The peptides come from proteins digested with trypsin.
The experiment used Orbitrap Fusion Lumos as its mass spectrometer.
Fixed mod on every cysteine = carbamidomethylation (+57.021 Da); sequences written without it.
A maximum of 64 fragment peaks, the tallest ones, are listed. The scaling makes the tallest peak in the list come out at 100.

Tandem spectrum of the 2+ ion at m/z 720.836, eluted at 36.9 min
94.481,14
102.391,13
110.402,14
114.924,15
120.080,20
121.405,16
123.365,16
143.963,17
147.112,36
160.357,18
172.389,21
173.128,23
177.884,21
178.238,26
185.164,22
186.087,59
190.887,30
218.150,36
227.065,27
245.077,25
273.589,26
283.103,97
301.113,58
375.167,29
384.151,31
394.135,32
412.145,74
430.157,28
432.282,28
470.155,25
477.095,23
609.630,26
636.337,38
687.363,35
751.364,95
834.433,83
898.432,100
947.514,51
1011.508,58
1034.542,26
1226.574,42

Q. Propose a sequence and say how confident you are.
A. EDGQLFDGM[+15.9949]TIAK (0.99)

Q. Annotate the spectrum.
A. 898.432 [y8] | 751.364 [y7] | 834.433 [y8-CH4SO] | 412.145 [b4-H2O] | 1011.508 [y9] | 301.113 [int(DGQ)] | 947.514 [y9-CH4SO] | 636.337 [y6] | 218.150 [y2] | 147.112 [y1] | 687.363 [y7-CH4SO] | 432.282 [y4] | 430.157 [b4] | 227.065 [b2-H2O] | 245.077 [b2] | 120.080 [immonium F]

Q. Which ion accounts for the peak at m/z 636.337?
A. What appears at m/z 636.337 is y6, namely the last 6 residues (GMTIAK), charge 1+.

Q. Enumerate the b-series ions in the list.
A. b2 and b4.

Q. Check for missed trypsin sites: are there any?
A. No.